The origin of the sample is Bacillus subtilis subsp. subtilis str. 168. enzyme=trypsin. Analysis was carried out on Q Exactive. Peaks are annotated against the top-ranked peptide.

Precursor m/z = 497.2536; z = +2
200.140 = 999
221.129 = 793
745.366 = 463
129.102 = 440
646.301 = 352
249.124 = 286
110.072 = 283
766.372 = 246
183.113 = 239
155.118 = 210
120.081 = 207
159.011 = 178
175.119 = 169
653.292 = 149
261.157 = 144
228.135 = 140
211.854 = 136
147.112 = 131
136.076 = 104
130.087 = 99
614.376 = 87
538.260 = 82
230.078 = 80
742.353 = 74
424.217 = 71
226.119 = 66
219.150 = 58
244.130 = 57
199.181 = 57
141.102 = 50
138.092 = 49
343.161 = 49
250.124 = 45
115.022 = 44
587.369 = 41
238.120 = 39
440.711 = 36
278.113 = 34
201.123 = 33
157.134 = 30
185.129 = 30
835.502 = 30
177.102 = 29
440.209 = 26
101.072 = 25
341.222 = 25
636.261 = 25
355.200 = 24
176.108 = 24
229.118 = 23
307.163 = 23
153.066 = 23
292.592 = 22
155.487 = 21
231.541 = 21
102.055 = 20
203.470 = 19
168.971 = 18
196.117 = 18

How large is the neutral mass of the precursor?
992.493 Da, i.e. (m/z − 1.00728) × 2.

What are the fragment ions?
y1 147.112
y2 261.157
y3 424.217
y4 538.260
y5 653.292
y6 766.372
b2 228.135
b3 341.222
y1-18 129.102
y1-17 130.087
y2-17 244.130
y5-17 636.261
a2 200.140
internal-LDN 343.161
immonium Y 136.076

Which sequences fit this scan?
NLLDNYNK (99%)